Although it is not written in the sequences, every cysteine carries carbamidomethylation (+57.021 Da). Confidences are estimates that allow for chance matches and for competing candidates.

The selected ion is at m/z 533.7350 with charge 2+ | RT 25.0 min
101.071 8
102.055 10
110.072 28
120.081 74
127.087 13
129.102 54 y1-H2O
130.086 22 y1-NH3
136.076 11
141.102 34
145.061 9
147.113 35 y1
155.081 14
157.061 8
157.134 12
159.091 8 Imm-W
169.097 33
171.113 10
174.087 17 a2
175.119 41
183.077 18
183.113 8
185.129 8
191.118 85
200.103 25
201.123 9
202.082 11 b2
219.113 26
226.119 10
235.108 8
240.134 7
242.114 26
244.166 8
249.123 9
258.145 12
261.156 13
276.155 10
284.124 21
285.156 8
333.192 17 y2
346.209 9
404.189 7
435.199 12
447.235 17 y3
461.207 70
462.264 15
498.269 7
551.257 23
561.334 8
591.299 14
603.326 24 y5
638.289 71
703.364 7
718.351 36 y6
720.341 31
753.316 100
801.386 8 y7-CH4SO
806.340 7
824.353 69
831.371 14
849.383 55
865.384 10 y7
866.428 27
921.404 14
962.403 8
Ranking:
  NSM[+15.9949]DGVNWK (confidence 90%)
PTMs: oxidation on M3; Molecular formula: C44H67N13O16S; Theoretical neutral mass: 1065.4549 Da; Mass error: +0.5 ppm; Backbone bonds with an ion: 6 of 8; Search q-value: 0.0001; From protein: H-2 class II histocompatibility antigen gamma chain (Cd74, P04441); Location: 153-161; Taxon: Mus musculus; Observed mass: 1065.455 Da
Likely co-fragmented peptide: SGPADSFNDR, 2+, precursor 533.23. Ions: b2 145.061, y1 175.119, b3 242.114, y3 404.189, y4 551.257, y5 638.289, y6 753.316, y7 824.353, y8 921.404

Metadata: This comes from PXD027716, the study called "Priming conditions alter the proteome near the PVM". The biological material was derived from Mus musculus. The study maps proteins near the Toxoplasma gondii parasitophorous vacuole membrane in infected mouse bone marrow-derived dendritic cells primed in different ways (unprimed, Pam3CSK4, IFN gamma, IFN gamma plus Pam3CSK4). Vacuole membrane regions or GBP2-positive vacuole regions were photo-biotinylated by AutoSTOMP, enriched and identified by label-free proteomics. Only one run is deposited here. The sample: strain: T. gondii ME49 expressing GFP and luciferase; material: bone marrow-derived dendritic cells; treatment: Toxoplasma gondii infection; time: 2 h post-infection. Digested with trypsin. Measured on Q Exactive HF (HCD).